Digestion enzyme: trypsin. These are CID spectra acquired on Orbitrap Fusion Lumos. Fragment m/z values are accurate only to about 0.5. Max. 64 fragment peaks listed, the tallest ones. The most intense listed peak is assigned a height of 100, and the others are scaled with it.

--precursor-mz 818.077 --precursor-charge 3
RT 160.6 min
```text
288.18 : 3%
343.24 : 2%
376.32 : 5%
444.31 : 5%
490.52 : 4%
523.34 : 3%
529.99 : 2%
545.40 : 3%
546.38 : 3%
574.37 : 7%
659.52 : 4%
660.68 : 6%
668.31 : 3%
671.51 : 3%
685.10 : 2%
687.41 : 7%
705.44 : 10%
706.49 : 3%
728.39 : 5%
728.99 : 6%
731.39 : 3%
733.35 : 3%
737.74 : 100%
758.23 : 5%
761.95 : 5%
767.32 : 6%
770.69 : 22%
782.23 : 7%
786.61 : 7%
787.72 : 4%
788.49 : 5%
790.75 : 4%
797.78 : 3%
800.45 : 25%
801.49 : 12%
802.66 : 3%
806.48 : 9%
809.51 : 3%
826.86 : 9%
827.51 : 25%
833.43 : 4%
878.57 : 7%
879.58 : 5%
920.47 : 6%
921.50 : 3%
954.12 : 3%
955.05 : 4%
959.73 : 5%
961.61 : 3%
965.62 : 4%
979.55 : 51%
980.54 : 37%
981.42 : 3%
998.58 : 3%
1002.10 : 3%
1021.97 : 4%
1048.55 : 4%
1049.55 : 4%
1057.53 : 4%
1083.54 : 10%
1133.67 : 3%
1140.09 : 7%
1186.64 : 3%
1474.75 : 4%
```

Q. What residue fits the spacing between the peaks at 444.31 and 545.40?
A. That is a gap of 101.09, so it matches threonine (T) (residue mass 101.05).

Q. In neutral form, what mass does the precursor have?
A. The value is 2451.209 Da, the product of (m/z − 1.00728) and 3.

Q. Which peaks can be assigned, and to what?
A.
mz,ion
288.18,y2 +LR
444.31,y4 +GV
545.40,y5 +T
705.44,y6 +C[+57.0215]
833.43,y7 +Q
920.47,y8 +S
1048.55,y10 +GA
737.74,y15²⁺
343.24,b1 +[+229.1629]-L
878.57,b5
979.55,b6 +T
1133.67,b8 +PG
659.52,b10²⁺ +PS
687.41,y6-H2O
961.61,b6-H2O
706.49,y6 M+1
921.50,y8 M+1
980.54,b6 M+1

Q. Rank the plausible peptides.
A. {"[+229.1629]-LSWDFTPGPSSGASQC[+57.0215]TGVLR": 0.99}

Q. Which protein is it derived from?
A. Protein KHNYN (KHNYN, O15037), residues 142 to 162.

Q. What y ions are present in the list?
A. y2, y4, y5, y6, y7, y8, y10 and y15.